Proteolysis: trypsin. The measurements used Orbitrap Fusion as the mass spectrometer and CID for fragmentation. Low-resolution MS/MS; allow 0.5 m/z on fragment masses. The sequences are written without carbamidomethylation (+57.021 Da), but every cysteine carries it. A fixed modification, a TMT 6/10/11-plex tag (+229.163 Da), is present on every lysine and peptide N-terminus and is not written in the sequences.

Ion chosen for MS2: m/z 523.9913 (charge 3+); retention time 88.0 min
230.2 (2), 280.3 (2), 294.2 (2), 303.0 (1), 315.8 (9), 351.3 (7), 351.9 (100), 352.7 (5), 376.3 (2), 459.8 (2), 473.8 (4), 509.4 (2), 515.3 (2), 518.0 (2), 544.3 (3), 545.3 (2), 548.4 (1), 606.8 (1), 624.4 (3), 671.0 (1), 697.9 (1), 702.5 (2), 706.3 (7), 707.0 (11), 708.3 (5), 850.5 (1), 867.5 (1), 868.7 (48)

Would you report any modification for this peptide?
No, none.

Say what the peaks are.
624.4 is y3 +TFK, 868.7 is y5 +PF, 294.2 is b1^2 +K, 351.9 is b2^2 +D, 473.8 is b4^2 +PF

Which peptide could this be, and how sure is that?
{"KDPFTFK": "probable"}

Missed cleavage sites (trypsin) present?
1, namely after K1.

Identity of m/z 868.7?
Identity of m/z 868.7: y5 - the last 5 residues (PFTFK), charge 1+.